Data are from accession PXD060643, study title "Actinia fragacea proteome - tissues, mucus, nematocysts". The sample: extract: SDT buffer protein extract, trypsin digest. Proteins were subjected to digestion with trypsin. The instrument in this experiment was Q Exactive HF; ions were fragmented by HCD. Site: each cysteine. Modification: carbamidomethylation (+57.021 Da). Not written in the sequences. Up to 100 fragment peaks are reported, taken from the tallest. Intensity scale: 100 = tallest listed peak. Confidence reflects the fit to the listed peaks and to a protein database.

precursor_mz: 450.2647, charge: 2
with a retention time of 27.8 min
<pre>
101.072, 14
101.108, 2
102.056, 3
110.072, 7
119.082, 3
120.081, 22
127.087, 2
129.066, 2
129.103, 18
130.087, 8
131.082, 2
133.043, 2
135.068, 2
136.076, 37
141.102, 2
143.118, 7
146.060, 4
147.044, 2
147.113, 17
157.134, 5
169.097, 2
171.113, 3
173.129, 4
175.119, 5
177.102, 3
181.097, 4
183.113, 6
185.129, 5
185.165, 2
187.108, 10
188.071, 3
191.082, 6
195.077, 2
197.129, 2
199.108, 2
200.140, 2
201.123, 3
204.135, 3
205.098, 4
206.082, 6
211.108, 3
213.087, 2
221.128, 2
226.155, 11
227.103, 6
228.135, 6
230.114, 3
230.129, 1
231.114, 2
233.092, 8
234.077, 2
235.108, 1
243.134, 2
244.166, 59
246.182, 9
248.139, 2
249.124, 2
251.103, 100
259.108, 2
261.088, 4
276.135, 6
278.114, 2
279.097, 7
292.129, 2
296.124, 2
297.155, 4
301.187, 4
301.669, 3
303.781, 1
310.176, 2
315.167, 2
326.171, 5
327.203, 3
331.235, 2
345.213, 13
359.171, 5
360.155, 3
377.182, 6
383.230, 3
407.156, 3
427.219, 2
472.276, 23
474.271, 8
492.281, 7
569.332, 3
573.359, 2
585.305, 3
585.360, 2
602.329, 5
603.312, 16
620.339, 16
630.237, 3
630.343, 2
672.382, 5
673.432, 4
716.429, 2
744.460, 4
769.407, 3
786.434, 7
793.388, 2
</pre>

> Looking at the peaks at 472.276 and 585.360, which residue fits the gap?
The separation is 113.084, consistent with leucine or isoleucine (L/I) at residue mass 113.084.

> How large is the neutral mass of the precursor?
Subtract 1.00728 from the m/z and multiply the result by 2: 898.515 Da.

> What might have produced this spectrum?
QVSIVEPK, very likely

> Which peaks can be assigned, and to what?
147.11 is y1, 244.17 is y2, 472.28 is y4, 585.36 is y5, 228.14 is b2, 315.17 is b3, 129.10 is y1-H2O, 130.09 is y1-NH3, 226.16 is y2-H2O, 211.11 is b2-NH3, 297.16 is b3-H2O, 101.07 is a1, 200.14 is a2, 326.17 is internal VEP, 101.11 is imm. K, 102.06 is imm. E

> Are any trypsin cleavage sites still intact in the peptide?
The peptide contains none.

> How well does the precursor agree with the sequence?
Error in ppm: +2.7 (calculated m/z 450.2635).